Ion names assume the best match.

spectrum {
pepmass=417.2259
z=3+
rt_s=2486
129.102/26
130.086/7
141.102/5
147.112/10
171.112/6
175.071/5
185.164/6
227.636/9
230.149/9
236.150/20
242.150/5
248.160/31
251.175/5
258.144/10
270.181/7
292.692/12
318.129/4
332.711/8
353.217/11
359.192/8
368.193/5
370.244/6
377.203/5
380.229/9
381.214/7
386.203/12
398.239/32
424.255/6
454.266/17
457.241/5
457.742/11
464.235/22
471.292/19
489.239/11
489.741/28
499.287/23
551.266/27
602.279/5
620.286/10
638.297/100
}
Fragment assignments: 147.11 is y1 | 248.16 is y2 | 377.20 is y3 | 464.24 is y4 | 551.27 is y5 | 638.30 is y6 | 258.14 is b2 | 386.20 is b3 | 499.29 is b4 | 129.10 is y1-H2O | 130.09 is y1-NH3 | 359.19 is y3-H2O | 620.29 is y6-H2O | 368.19 is b3-H2O | 230.15 is a2 | 471.29 is a4 | 175.07 is int. SS | 242.15 is int. QL | 318.13 is int. SET
Best hit: AK[+58.0055]QLISSSETK, 0.75 or something unlisted, 0.25
Neutral mass: 1248.656 Da

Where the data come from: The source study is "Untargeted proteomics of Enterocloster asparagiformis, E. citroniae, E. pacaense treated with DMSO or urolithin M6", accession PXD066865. Sample conditions: material: cell lysate; treatment: vehicle (DMSO); time: 4 h. Enzyme: trypsin. Source instrument: Orbitrap Fusion.